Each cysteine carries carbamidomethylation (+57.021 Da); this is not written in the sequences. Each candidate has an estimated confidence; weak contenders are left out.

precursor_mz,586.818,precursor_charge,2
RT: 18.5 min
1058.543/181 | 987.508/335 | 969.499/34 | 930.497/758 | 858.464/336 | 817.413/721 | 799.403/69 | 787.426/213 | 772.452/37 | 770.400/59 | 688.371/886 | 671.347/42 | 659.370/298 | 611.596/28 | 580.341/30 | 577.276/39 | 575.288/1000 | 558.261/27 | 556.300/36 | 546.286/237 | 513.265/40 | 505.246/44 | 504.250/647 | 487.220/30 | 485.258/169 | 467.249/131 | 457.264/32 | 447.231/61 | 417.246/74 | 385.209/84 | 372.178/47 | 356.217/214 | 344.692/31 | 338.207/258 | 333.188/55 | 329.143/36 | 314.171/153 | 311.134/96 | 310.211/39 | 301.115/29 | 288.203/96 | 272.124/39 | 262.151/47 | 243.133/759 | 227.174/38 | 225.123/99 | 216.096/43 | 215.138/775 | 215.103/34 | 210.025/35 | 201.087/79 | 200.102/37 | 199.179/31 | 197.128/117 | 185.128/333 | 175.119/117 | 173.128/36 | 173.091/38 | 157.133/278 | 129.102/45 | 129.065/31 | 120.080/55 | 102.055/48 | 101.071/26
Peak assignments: 175.119 [y1 +R]; 262.151 [y2 +S]; 333.188 [y3 +A]; 447.231 [y4 +N]; 504.250 [y5 +G]; 575.288 [y6 +A]; 688.371 [y7 +L]; 344.692 [y7++]; 817.413 [y8 +E]; 930.497 [y9 +L]; 243.133 [b2 +EI]; 356.217 [b3 +L]; 485.258 [b4 +E]; 487.220 [y5-NH3]; 558.261 [y6-NH3]; 671.347 [y7-NH3]; 799.403 [y8-H2O]; 225.123 [b2-H2O]; 338.207 [b3-H2O]; 467.249 [b4-H2O]; 102.055 [a1]; 215.138 [a2]; 457.264 [a4]; 101.071 [internal AG-CO]; 129.065 [internal AG]; 157.133 [internal LA-CO]; 185.128 [internal LA]; 199.179 [internal IL-CO]; 227.174 [internal IL]; 314.171 [internal ELA]
Best hit: EILELAGNASR (0.99)
Modifications: none; Chemical formula: C49H85N15O18; Theoretical neutral mass: 1171.6197 Da; Intensity explained: 72%; Precursor neutral mass: 1171.621 Da; Residues the ladder does not order: E1-I2

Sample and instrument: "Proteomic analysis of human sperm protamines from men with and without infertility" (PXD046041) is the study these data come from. organism=Homo sapiens. The protein sample was treated with trypsin for digestion. MS used: Orbitrap Fusion Lumos.